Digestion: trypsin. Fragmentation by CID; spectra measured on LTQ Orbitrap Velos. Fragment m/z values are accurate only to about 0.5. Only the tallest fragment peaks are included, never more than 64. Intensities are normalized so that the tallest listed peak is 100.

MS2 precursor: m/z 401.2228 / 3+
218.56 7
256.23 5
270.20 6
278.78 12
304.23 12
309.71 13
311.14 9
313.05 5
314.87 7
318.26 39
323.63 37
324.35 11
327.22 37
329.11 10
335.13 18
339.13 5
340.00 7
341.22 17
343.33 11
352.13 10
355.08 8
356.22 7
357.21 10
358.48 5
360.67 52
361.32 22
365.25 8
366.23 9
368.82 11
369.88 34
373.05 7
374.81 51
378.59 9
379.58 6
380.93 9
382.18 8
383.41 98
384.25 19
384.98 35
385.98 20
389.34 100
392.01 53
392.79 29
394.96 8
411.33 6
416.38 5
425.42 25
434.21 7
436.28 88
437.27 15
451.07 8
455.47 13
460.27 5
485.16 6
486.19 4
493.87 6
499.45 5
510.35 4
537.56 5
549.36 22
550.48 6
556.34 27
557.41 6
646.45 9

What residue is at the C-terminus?
Lysine [K].

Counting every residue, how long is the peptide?
Length: 11 residues.

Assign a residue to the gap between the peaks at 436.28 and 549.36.
The residue matching the gap of 113.08 is leucine or isoleucine (L/I), residue mass 113.08.

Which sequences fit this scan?
1) VRQDGPITSTK [very high]

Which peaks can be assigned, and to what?
335.13 y_3+; 436.28 y_4+; 549.36 y_5+; 646.45 y_6+; 323.63 y_6++; 256.23 b_2+; 556.34 b_5+; 278.78 b_5++; 327.22 b_6++; 366.23 b_3-H2O+; 425.42 b_8-H2O++; 437.27 y_4+ 13C; 550.48 y_5+ 13C; 557.41 b_5+ 13C

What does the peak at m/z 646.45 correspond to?
Identity of m/z 646.45: y_6+ - the last 6 residues (PITSTK), charge 1+.

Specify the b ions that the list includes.
b2, b5 and b6.

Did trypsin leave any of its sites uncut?
Uncut after R2; total 1.